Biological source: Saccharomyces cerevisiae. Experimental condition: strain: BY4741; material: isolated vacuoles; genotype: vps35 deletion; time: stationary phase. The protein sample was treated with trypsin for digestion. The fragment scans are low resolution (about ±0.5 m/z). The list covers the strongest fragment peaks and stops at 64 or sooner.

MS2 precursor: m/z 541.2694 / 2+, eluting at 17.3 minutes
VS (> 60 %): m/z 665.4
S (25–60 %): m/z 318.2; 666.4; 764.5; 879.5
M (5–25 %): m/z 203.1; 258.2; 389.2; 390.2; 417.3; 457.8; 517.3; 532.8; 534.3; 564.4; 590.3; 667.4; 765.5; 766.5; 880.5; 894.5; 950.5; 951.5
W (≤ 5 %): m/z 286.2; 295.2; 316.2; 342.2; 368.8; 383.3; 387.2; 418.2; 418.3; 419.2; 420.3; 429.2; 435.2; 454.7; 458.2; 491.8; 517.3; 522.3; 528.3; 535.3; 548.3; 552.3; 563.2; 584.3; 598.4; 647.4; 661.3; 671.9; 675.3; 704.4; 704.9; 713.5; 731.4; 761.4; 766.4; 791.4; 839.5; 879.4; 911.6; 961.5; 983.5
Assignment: MADVTFERL, probability 99%
Mods: none | Calculated mass: 1080.5274 Da | Species: Saccharomyces cerevisiae | Observed mass: 1080.524 Da | Residues whose order the peaks leave open: M1-A2, F6-L9
Peak identities: 665.4 is y5, 879.5 is y7, 318.2 is b3, 764.5 is y6, 666.4 is y5 isotope, 950.5 is y8 or b8, 564.4 is y4, 880.5 is y7 isotope, 765.5 is y6 isotope, 389.2 is a4, 203.1 is b2